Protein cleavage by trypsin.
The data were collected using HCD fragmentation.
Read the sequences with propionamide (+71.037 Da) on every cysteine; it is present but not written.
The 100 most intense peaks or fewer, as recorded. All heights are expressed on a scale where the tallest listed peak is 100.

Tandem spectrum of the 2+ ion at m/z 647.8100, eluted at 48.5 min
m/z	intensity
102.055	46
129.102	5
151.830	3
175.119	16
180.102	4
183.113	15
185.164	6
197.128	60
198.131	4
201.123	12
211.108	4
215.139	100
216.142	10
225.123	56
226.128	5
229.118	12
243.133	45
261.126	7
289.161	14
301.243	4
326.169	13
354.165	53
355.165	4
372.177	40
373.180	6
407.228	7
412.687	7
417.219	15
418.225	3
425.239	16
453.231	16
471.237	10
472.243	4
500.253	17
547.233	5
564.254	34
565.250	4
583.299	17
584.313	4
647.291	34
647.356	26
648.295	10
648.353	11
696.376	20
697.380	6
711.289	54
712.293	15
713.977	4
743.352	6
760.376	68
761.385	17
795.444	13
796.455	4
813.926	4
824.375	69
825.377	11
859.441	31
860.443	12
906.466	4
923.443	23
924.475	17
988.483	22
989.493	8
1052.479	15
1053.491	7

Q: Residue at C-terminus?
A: R (arginine).

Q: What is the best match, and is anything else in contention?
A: {"ELEVLM[+15.9949]M[+15.9949]QNR": "almost certain"}

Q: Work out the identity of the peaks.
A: 175.119 y1 +R, 289.161 y2 +N, 417.219 y3 +Q, 564.254 y4 +M[+15.9949], 711.289 y5 +M[+15.9949], 824.375 y6 +L, 412.687 y6²⁺, 923.443 y7 +V, 1052.479 y8 +E, 243.133 b2 +EL, 372.177 b3 +E, 500.253 y4-CH4SO, 547.233 y4-NH3, 647.291 y5-CH4SO, 760.376 y6-CH4SO, 859.441 y7-CH4SO, 988.483 y8-CH4SO, 225.123 b2-H2O, 354.165 b3-H2O, 453.231 b4-H2O, 102.055 a1, 215.139 a2, 201.123 int(EV-CO), 211.108 int(EV-H2O), 229.118 int(EV), 261.126 int(LM[+15.9949]), 216.142 a2+i, 226.128 b2-H2O+i, 355.165 b3-H2O+i, 373.180 b3+i, 418.225 y3+i, 648.295 y5-CH4SO+i, 712.293 y5+i, 761.385 y6-CH4SO+i, 825.377 y6+i, 860.443 y7-CH4SO+i, 989.493 y8-CH4SO+i, 1053.491 y8+i